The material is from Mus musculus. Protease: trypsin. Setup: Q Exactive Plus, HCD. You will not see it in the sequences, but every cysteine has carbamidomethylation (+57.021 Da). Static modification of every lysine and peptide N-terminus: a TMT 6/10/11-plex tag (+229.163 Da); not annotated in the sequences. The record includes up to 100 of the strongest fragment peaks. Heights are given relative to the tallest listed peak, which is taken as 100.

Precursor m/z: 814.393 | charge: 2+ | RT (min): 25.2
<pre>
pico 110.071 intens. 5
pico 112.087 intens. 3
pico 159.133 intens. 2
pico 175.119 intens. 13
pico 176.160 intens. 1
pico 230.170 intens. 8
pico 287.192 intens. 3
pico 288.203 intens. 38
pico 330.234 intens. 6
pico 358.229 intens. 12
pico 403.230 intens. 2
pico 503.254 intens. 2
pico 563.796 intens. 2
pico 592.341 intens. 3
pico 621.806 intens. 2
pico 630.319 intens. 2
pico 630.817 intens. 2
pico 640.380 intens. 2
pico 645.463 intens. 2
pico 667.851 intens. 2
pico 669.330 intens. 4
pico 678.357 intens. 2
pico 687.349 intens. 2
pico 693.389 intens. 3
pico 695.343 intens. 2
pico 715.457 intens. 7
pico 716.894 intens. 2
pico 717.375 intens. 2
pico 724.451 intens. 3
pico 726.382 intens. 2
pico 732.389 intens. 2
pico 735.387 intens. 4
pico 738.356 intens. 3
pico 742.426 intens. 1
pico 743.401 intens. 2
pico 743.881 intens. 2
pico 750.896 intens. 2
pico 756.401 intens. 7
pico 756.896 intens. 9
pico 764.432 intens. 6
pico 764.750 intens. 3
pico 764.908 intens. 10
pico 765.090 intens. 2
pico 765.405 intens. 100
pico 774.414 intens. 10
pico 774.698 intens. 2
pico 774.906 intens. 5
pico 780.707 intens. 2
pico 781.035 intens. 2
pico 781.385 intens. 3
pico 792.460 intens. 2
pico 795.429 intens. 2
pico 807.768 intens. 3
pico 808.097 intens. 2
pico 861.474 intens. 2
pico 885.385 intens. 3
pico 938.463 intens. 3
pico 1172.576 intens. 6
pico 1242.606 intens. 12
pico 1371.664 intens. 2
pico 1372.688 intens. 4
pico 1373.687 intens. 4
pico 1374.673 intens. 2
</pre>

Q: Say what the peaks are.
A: 110.071 immonium H, 112.087 immonium R-NH3, 175.119 y1, 230.170 cleaved tag, 287.192 b1, 288.203 y2, 330.234 a2, 358.229 b2, 403.230 y3, 592.341 b4, 621.806 b10-H3PO4++, 669.330 y5, 693.389 b5, 738.356 y6-H3PO4, 765.405 precursor-H3PO4++, 792.460 b6, 861.474 b7-H3PO4, 938.463 y8-H3PO4, 1172.576 y10-H3PO4, 1242.606 b10-H3PO4

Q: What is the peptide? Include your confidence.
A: GAPHTVS[Phospho]HEDIR
Probability correct: 0.99

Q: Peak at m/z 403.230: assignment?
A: The peak at m/z 403.230 is y3: the last 3 residues (DIR), charge 1+.

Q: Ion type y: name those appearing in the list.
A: y1, y2, y3 and y5.

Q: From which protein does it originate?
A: Liprin-alpha 1 (Ppfia1, B8QI33), residues 791 to 802.